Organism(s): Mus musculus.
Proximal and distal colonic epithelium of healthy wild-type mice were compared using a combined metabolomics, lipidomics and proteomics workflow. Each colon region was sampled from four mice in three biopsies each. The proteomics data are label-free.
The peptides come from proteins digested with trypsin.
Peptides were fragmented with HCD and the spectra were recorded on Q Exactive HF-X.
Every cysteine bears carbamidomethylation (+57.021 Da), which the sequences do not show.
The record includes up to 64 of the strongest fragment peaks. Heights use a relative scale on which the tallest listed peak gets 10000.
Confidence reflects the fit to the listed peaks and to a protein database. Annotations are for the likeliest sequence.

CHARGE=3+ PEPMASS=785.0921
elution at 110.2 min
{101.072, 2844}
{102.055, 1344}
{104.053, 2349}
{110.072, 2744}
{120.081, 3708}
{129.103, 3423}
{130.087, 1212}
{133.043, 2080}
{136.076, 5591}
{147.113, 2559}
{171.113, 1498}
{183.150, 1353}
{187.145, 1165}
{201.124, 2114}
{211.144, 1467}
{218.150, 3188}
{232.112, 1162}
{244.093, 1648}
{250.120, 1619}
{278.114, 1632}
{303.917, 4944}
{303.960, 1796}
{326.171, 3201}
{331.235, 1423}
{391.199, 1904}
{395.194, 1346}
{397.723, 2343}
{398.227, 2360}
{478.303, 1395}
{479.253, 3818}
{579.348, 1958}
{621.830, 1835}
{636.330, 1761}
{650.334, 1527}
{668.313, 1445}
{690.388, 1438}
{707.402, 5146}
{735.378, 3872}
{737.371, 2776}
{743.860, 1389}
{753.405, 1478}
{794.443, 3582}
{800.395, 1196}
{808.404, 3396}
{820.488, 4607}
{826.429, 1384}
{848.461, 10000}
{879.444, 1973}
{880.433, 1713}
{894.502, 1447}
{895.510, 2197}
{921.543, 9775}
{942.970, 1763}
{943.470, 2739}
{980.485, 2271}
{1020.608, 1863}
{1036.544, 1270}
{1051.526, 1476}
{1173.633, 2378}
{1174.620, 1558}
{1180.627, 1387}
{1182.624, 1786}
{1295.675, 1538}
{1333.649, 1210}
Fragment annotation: immonium Q (101.072); immonium H (110.072); immonium F (120.081); y1-H2O (129.103); y1-NH3 (130.087); immonium C(cam) (133.043); y1 (147.113); b2 (171.113); internal-LP-CO (183.150); y2-NH3 (201.124); internal-LP (211.144); y2 (218.150); internal-PLD (326.171); y3 (331.235); y4 (478.303); y5 (579.348); y6-NH3 (690.388); y6 (707.402); b7 (735.378); y13++ (753.405); y7 (820.488); b8 (848.461); b16-NH3++ (879.444); y8 (921.543); y9 (1020.608); b11 (1173.633); y10 (1180.627); y11 (1295.675); b12 (1333.649)
Candidate: IGVDNHVLPLDCVTLQTFLAK 99%
Calculated monoisotopic mass: 2352.2512 Da
Precursor error: +1.4 ppm
Share of listed intensity explained: 53%
Protein: Glycogen debranching enzyme (Agl, F8VPN4)
Position in protein: 115-135
Protein's organism: Mus musculus
Stretches of unproven order: I1-G2, V3-V7, P9-L10